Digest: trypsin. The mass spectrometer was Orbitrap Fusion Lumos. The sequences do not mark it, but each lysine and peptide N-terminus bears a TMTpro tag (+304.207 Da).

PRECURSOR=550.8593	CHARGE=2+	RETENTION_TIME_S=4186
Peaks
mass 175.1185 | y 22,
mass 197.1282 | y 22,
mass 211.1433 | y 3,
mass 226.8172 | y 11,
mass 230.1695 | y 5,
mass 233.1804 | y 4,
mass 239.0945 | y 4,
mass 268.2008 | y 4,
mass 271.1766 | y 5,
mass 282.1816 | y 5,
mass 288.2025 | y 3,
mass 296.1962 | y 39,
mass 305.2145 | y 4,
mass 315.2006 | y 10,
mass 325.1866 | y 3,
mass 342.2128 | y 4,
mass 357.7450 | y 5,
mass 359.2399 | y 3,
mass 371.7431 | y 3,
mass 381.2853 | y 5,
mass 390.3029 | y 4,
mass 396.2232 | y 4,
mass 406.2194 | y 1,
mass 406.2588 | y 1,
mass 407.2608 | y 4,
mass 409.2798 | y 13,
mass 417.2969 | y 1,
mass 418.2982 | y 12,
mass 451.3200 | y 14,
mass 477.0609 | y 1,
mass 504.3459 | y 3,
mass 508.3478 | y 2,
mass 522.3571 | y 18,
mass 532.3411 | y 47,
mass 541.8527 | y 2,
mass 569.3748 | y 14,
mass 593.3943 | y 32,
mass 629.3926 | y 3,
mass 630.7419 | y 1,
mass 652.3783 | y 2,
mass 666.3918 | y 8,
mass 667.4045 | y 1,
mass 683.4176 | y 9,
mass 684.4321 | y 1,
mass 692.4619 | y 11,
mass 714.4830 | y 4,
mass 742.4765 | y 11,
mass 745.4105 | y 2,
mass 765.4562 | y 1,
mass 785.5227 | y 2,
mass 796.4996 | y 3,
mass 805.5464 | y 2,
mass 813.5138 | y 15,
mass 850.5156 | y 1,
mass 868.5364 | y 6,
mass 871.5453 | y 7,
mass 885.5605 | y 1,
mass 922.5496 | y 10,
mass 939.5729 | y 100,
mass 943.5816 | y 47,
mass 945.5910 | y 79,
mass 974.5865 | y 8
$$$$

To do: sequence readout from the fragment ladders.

The precursor sits at m/z 550.8593 with charge 2+, so the neutral mass is 1099.704 Da.

For the y series, read from the C-terminus and start from water plus a proton (19.018):
y1 175.1185: +156.1007 = R
y2 288.2025: +113.0840 = L/I
y3 359.2399: +71.0374 = A
y5 569.3748: +210.1349 = a gap, perhaps L/I + P
y6 683.4176: +114.0428 = N
Between the last y ion and the whole peptide (MH+): 417.29 = L/I with the terminal +304.21

The b-ion series, read from the N-terminus, with a start of 1.007 (one proton):
b1 418.2982: +417.2909 = L/I with the terminal +304.21
b2 532.3411: +114.0429 = N
b3 629.3926: +97.0515 = P
b4 742.4765: +113.0839 = L/I
b5 813.5138: +71.0373 = A
Interval from the last b ion to the full peptide (MH+ less H2O): 269.19 = a gap, perhaps L/I + R

The peptide that matches is LNPLALR, with a calculated mass of 1099.704 Da. The ladders do not distinguish L from I.

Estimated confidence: 0.99
Interpreted peaks: y1 at 175.1185 | y2-NH3 at 271.1766 | internal PLA at 282.1816 | y2 at 288.2025 | intact tag at 305.2145 | internal NPL at 325.1866 | y6^2+ at 342.2128 | y3 at 359.2399 | a1 at 390.3029 | internal NPLA at 396.2232 | b1 at 418.2982 | a2 at 504.3459 | b2 at 532.3411 | precursor-H2O^2+ at 541.8527 | y5 at 569.3748 | b3 at 629.3926 | y6-NH3 at 666.3918 | y6 at 683.4176 | a4 at 714.4830 | b4 at 742.4765 | a5 at 785.5227 | b5 at 813.5138